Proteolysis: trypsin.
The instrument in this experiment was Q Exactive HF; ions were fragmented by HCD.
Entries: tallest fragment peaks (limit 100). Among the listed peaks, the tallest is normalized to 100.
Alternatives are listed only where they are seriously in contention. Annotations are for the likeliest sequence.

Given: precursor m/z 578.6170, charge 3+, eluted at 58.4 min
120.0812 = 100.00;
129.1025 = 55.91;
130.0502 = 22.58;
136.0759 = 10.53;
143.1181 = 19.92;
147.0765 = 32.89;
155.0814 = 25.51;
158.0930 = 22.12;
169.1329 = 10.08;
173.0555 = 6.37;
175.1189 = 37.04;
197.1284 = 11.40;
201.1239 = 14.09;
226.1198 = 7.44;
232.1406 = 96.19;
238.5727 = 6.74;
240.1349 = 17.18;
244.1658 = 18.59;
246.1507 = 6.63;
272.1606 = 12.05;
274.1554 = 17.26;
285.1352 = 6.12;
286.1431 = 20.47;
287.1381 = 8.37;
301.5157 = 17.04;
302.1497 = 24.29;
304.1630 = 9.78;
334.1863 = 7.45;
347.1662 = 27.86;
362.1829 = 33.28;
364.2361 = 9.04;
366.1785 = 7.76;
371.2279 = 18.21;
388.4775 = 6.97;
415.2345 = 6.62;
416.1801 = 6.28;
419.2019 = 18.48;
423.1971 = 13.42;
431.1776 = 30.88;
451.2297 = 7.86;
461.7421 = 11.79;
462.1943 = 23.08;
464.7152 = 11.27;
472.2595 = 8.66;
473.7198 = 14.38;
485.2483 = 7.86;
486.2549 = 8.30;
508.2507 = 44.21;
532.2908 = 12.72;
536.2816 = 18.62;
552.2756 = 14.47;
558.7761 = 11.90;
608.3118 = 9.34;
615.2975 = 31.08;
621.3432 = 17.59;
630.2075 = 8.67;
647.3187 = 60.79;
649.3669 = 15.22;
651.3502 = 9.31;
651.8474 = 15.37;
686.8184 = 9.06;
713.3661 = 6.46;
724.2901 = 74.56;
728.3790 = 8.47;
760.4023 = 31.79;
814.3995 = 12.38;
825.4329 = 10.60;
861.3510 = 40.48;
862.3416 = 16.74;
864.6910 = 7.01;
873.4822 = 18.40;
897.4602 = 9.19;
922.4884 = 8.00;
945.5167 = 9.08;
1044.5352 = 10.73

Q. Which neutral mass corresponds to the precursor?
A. 1732.829 Da [(m/z − 1.00728) × 3].

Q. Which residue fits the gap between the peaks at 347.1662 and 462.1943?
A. Gap of 115.0281 observed, consistent with residue mass 115.0269 for aspartate (D).

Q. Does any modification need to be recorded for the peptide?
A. Yes, the peptide is modified: cyclisation to pyroglutamate on the N-terminus.

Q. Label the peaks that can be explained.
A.
y1 +R: 175.1189
y2 +G: 232.1406
y3 +D: 347.1662
y4 +D: 462.1943
y6 +FD: 724.2901
y7 +H: 861.3510
y7++: 431.1776
b3 +[Gln->pyro-Glu]-QIH: 362.1829
b4 +G: 419.2019
b5 +I: 532.2908
b6 +D: 647.3187
b7 +L: 760.4023
b8 +L: 873.4822
y1-NH3: 158.0930
a2: 197.1284
a3: 334.1863
int(DG): 173.0555
int(HF): 285.1352
int(LLH): 364.2361
int(HGID): 423.1971
Imm-F: 120.0812

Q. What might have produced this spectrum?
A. [Gln->pyro-Glu]-QIHGIDLLHFDDDGR
Confidence: secure, 99%
Other candidates: none in contention